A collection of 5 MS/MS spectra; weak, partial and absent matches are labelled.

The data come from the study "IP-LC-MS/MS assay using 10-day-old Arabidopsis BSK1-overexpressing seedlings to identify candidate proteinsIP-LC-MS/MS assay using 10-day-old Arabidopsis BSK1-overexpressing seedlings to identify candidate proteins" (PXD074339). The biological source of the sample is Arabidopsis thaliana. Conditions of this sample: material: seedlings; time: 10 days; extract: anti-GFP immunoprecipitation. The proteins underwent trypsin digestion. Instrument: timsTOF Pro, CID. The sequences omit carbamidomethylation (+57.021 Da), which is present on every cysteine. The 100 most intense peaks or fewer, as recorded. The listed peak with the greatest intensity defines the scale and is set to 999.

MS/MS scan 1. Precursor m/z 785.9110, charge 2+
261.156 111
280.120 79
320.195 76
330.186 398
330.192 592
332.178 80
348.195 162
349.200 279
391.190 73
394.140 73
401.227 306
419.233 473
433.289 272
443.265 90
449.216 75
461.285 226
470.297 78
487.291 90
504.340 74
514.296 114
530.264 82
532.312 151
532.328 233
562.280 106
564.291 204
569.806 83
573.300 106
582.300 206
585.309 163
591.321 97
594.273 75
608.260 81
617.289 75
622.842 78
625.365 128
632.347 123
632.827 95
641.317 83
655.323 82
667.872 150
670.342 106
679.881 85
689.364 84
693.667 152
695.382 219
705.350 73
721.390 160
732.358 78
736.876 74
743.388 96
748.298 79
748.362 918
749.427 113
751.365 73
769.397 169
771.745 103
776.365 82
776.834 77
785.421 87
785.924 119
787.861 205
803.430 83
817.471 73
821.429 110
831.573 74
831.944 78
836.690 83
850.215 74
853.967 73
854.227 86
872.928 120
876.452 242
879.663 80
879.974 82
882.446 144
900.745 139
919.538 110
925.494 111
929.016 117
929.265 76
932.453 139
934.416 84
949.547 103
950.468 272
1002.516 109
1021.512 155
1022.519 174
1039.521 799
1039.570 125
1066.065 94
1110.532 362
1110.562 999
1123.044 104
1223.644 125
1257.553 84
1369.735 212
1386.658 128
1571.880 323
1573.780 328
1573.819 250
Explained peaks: none made
Call: not identified

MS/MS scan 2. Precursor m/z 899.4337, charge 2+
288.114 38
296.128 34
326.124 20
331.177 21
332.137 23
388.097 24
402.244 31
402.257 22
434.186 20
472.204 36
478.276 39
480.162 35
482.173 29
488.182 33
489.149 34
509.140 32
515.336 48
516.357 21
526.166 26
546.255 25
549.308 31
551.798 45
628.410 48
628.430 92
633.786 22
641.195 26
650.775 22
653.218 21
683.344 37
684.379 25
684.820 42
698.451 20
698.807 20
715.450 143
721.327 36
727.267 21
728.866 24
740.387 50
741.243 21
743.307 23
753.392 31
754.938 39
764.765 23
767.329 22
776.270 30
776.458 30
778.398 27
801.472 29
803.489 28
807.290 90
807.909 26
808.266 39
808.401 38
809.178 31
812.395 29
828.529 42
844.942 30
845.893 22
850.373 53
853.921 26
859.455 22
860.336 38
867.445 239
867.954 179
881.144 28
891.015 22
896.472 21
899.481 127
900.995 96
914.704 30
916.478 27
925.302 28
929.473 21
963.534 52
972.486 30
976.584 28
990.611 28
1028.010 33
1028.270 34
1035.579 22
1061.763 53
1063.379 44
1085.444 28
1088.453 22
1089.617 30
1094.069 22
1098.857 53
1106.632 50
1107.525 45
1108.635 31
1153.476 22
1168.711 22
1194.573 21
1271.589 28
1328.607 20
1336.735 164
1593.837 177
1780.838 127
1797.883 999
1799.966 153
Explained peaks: none made
Call: unknown

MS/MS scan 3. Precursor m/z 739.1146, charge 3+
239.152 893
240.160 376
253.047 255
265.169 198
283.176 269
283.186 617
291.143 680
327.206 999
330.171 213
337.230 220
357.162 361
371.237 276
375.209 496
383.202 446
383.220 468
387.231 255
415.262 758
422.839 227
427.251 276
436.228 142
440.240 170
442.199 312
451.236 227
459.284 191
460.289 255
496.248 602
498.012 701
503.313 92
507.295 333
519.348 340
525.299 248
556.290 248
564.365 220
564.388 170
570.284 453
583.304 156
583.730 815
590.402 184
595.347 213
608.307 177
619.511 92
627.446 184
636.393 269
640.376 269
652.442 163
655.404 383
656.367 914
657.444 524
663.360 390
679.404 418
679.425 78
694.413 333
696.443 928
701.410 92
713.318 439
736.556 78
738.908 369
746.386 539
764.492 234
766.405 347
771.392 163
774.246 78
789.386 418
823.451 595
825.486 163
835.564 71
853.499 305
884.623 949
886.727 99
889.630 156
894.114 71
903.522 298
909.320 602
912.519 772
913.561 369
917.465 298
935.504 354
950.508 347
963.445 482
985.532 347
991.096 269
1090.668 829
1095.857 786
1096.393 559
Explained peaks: none made
Call: unknown

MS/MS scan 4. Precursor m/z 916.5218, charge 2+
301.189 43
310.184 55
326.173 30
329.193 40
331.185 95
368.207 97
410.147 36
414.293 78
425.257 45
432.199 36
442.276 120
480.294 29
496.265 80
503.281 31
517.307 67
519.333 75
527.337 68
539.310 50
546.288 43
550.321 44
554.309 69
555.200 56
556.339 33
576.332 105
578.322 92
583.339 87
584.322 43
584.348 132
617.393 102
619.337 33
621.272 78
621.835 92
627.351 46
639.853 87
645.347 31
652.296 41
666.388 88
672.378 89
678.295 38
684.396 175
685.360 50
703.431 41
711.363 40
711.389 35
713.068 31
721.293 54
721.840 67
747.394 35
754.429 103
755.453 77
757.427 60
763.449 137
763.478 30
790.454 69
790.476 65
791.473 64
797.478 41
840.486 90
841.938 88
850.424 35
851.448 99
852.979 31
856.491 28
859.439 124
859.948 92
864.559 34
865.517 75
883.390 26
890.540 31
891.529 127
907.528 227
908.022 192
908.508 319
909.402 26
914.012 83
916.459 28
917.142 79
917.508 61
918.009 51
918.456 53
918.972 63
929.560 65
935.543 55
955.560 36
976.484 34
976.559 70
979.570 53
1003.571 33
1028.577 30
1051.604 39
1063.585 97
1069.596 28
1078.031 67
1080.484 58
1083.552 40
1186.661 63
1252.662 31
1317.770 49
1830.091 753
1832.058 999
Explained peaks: 301.19 is a(3), 310.18 is y(2), 442.28 is b(4), 539.31 is y(9)++, 666.39 is y(6), 684.40 is b(6), 763.45 is y(7), 891.53 is y(8), 907.53 is precursor-H2O++, 908.02 is precursor-H2O++ isotope, 1051.60 is b(9)-H2O, 1069.60 is b(9)
Call: QSLLLEAWKPVSIGYK (35%)

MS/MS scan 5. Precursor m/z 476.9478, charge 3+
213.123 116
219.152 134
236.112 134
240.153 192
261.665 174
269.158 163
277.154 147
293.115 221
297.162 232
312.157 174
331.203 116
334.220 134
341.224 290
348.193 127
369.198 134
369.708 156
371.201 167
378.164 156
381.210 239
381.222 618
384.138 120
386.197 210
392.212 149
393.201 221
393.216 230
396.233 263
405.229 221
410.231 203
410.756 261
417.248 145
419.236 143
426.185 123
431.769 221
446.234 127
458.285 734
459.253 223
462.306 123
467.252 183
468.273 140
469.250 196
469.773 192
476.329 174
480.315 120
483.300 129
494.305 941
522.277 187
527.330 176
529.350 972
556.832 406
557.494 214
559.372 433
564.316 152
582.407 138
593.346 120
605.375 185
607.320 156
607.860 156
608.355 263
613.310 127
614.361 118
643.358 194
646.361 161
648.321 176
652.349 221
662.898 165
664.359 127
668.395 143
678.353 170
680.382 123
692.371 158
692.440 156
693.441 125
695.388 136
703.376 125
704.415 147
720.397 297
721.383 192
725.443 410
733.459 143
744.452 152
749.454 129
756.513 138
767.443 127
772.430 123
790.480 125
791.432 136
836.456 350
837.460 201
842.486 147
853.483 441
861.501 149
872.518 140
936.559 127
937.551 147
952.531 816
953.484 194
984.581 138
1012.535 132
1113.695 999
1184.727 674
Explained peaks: none made
Call: no peptide assigned